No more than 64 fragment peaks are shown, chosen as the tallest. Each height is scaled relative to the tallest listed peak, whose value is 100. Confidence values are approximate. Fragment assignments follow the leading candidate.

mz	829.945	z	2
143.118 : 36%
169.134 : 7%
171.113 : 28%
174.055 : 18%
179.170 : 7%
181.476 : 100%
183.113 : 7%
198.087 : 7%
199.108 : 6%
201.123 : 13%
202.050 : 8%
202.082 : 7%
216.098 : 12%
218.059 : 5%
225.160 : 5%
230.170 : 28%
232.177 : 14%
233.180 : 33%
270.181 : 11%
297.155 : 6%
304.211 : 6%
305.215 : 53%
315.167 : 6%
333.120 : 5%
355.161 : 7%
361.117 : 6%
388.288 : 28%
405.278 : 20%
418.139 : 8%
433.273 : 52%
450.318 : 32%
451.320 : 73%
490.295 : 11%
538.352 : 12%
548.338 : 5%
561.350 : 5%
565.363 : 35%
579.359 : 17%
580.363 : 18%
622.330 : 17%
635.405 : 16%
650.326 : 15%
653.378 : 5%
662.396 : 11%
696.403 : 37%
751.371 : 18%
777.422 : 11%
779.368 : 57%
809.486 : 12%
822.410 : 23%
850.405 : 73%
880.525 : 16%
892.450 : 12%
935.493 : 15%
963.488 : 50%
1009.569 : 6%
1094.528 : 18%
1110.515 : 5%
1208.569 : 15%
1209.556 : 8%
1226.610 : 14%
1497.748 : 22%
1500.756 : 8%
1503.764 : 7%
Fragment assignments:
mz,ion
451.320,y1
565.363,y2
696.403,y3
809.486,y4
880.525,y5
1009.569,y6
1226.610,y8
433.273,b1
490.295,b2
650.326,b3
779.368,b4
850.405,b5
963.488,b6
1094.528,b7
1208.569,b8
548.338,y2-NH3
405.278,a1
622.330,a3
751.371,a4
822.410,a5
935.493,a6
218.059,int GC[Carbamidomethyl]
361.117,int C[Carbamidomethyl]EA
418.139,int GC[Carbamidomethyl]EA
305.215,whole tag
Plausible peptides:
  [TMTpro]-QGC[Carbamidomethyl]EALMNK[TMTpro]	near certain
Calculated mass: 1657.8777 Da
Explained intensity: 52%
Bonds covered: 8 of 8
Observed mass: 1657.875 Da
Order not shown by the fragments: none

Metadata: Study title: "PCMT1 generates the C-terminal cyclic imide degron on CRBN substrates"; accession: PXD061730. Organisms in this study: Homo sapiens and Mus musculus. Experimental condition: run type: fraction series; material: hippocampus; tmt channels: wild type and Crbn knockout mice (4 each); fraction: 7. Enzyme: trypsin. Instrument used: Orbitrap Eclipse. Fragmentation used: HCD.